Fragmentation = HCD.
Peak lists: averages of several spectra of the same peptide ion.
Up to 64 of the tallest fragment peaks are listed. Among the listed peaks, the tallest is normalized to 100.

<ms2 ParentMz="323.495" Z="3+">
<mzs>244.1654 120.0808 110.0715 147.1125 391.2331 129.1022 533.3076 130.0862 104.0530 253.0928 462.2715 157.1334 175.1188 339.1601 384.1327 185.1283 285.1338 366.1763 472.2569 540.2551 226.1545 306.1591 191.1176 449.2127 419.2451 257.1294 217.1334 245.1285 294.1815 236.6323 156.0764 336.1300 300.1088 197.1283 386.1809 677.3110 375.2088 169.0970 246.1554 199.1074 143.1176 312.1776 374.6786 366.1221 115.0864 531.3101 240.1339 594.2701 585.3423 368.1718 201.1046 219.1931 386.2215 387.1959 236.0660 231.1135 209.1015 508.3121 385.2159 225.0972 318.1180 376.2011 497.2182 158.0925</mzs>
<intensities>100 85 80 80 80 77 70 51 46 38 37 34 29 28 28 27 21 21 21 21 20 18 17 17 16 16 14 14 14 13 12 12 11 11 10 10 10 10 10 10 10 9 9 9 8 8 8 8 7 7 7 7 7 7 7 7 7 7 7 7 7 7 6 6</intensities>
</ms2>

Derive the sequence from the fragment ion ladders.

The neutral mass calculated from the precursor m/z 323.495 and charge 3+ is 967.463 Da.

y fragments, read from the C-terminus, starting with one water and one proton (19.018):
y1 147.1125: +128.0947 = K
y2 244.1654: +97.0529 = P
y3 375.2088: +131.0434 = M
y4 472.2569: +97.0481 = P
y5 585.3423: +113.0854 = L/I
From the end of the y ladder to the whole peptide (MH+): 383.13 = a gap, left open

b series read N-terminus first; origin at a proton (1.007):
b(n) 384.1327: +383.1254 = a gap, left open
b(n) 497.2182: +113.0855 = L/I
b(n) 594.2701: +97.0519 = P
Between the last b ion and the whole peptide (MH+ - H2O): 356.19 = a gap, left open

Result: {383.1254}LPMPK, incomplete where a mass is shown. L = Leu or Ile.

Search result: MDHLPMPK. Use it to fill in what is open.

The gap of 383.1254 is MDH, calculated 383.126.
Calculated mass 967.462 Da; observed 967.463 Da.

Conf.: confident, 99%
Ion assignments: 244.17 = y2, 110.07 = Imm-H, 147.11 = y1, 129.10 = y1-H2O, 130.09 = y1-NH3, 104.05 = Imm-M, 384.13 = b3, 366.18 = internal-DHL, 472.26 = y4, 226.15 = y2-H2O, 236.63 = y4^2, 375.21 = y3, 366.12 = b3-H2O, 594.27 = b5, 585.34 = y5, 497.22 = b4